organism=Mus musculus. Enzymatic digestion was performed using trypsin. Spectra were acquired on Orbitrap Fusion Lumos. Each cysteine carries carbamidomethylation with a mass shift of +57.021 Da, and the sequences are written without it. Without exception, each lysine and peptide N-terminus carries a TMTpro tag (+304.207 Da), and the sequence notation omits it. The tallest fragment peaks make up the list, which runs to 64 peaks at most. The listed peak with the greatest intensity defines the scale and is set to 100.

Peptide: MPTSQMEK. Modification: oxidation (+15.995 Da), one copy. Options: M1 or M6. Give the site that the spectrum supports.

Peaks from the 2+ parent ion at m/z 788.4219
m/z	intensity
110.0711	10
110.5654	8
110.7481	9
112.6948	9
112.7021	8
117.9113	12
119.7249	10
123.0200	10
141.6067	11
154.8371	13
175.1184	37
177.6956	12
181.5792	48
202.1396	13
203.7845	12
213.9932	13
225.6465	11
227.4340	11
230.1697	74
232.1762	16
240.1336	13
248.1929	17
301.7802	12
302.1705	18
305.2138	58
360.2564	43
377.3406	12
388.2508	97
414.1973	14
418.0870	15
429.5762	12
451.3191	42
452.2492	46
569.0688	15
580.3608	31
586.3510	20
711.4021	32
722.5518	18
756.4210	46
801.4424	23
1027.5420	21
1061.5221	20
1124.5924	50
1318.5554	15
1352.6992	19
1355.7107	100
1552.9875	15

M1 is the site: M(+15.99)PTSQMEK. Supporting ion data: b1+ at 452.2492, y3+ at 711.4021 and y7+ at 1124.5924. Fit: M1, not M6.

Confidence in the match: 0.99
Annotated peaks: {"305.2138": "whole tag", "451.3191": "y1+", "452.2492": "b1+", "580.3608": "y2+", "586.3510": "b3-CH4SO+", "711.4021": "y3+", "756.4210": "precursor-CH4SO++", "801.4424": "b5-CH4SO+", "1027.5420": "y6+", "1061.5221": "b7-CH4SO+", "1124.5924": "y7+"}